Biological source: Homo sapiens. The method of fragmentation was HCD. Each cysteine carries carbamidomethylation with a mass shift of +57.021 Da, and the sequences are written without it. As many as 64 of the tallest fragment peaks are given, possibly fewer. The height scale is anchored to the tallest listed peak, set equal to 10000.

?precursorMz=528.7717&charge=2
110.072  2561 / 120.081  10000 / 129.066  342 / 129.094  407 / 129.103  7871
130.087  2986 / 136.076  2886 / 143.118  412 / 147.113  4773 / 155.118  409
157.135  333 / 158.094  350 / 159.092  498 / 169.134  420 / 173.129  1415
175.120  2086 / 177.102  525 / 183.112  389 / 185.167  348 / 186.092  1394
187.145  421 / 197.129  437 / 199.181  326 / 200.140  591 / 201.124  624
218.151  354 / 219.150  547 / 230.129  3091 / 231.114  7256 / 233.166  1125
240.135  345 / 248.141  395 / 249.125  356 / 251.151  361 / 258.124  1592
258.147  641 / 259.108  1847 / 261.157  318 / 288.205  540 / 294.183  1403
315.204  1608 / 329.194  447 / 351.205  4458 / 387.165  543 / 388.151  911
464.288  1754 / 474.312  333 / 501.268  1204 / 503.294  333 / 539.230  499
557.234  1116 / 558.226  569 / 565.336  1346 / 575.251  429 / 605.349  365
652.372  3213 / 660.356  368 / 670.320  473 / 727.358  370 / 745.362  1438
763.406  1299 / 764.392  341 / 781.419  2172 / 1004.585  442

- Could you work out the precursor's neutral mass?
  Using (m/z − 1.00728) × 2, the mass is 1055.529 Da.

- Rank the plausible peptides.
  QFESTIGFK
Confidence: confident, 99%

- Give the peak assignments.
  120.081 (imm F), 129.103 (y1-H2O), 130.087 (y1-NH3), 147.113 (y1), 248.141 (a2), 258.124 (b2-H2O), 259.108 (b2-NH3), 294.183 (y2), 351.205 (y3), 387.165 (b3-H2O), 388.151 (b3-NH3), 464.288 (y4), 565.336 (y5), 575.251 (b5-H2O), 652.372 (y6), 745.362 (b7-H2O), 763.406 (y7-H2O), 764.392 (y7-NH3), 781.419 (y7)

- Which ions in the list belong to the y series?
  y1, y2, y3, y4, y5, y6 and y7.

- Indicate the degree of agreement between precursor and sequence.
  Error in ppm: +0.1 (calculated m/z 528.7717).